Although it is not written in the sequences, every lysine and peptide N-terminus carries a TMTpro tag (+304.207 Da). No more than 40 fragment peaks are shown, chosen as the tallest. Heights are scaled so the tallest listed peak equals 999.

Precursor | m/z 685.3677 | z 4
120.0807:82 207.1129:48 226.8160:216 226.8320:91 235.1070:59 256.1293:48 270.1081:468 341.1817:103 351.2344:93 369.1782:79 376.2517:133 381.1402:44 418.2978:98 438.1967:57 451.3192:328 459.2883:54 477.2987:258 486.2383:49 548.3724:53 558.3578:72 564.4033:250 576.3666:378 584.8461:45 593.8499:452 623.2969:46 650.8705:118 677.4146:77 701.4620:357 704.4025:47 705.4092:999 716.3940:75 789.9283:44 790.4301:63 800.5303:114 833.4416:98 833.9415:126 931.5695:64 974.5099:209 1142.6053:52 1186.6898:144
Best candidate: ATVEPGDVSFMNPGTMVHLK, probability 0.99
Modifications: only the fixed ones; Molecular formula: C109[13C]14H198N26[15N]4O35S2; Error: -0.4 ppm; Intensity explained: 89%; Backbone bonds with an ion: 15 of 19; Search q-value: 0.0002; From protein: Transporter (Bd3770, Q6MGZ4); Observed mass: 2737.442 Da
Matched peaks:
120.0807 82 Imm-F
207.1129 48 internal-SF-CO
226.8160 216 unknown
226.8320 91 unknown
235.1070 59 internal-SF
256.1293 48 internal-PGT
270.1081 468 internal-PGD
341.1817 103 unknown
351.2344 93 y3 2+
369.1782 79 internal-PGDV
376.2517 133 b1
381.1402 44 unknown
418.2978 98 unknown
438.1967 57 unknown
451.3192 328 y1
459.2883 54 b2-H2O
477.2987 258 b2
486.2383 49 internal-PGTMV
548.3724 53 a3
558.3578 72 b3-H2O
564.4033 250 y2
576.3666 378 b3
584.8461 45 y8-H2O 2+
593.8499 452 y8 2+
623.2969 46 internal-PGTMVH
650.8705 118 y9 2+
677.4146 77 a4
701.4620 357 y3
704.4025 47 unknown
705.4092 999 b4
716.3940 75 y10 2+
789.9283 44 y11 2+
790.4301 63 y11 2+ 13C
800.5303 114 y4
833.4416 98 y12 2+
833.9415 126 y12 2+ 13C
931.5695 64 y5
974.5099 209 b7
1142.6053 52 b9-H2O
1186.6898 144 y8

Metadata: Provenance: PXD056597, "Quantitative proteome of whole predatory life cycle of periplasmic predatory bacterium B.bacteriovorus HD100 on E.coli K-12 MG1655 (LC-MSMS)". This sample is of Bdellovibrio bacteriovorus HD100 origin. Sample details: strain: HD100 and K-12 MG1655; material: cell pellet; genotype: wild type; medium: Ca/HEPES buffer. Digestion protease: trypsin. MS/MS acquired on Orbitrap Fusion Lumos.